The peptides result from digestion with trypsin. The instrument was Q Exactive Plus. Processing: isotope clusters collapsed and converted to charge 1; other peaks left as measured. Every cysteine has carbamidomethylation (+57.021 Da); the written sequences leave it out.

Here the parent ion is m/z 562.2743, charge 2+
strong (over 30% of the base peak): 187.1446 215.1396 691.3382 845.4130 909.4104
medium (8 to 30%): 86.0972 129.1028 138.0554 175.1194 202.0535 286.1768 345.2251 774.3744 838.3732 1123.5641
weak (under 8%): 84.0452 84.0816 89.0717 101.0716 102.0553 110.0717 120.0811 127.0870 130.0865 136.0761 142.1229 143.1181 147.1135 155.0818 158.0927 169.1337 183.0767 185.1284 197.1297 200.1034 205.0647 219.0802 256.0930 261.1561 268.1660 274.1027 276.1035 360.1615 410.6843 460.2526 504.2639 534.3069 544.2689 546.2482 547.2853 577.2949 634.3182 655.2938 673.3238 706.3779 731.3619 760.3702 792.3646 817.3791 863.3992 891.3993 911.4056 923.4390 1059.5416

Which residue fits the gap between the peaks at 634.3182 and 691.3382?
Between the peaks lies a gap of 57.0200, matching glycine (G), for which the residue mass is 57.0215.

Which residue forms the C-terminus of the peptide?
It is arginine (R).

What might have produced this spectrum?
TIAM[Oxidation]GSSDGLR
Conf.: 0.99

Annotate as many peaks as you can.
175.1194 y1 +R | 345.2251 y3 +GL | 460.2526 y4 +D | 547.2853 y5 +S | 634.3182 y6 +S | 691.3382 y7 +G | 838.3732 y8 +M[Oxidation] | 909.4104 y9 +A | 215.1396 b2 +TI | 286.1768 b3 +A | 158.0927 y1-NH3 | 673.3238 y7-H2O | 774.3744 y8-CH4SO | 410.6843 y8-H2O²⁺ | 845.4130 y9-CH4SO | 891.3993 y9-H2O | 197.1297 b2-H2O | 268.1660 b3-H2O | 187.1446 a2 | 185.1284 internal IA | 205.0647 internal M[Oxidation]G | 219.0802 internal AM[Oxidation] | 276.1035 internal AM[Oxidation]G | 86.0972 Imm-L/I

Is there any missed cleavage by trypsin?
None present.

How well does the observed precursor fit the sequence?
Error +0.1 ppm vs. calculated m/z 562.2742.

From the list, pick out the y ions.
y1, y3, y4, y5, y6, y7, y8 and y9.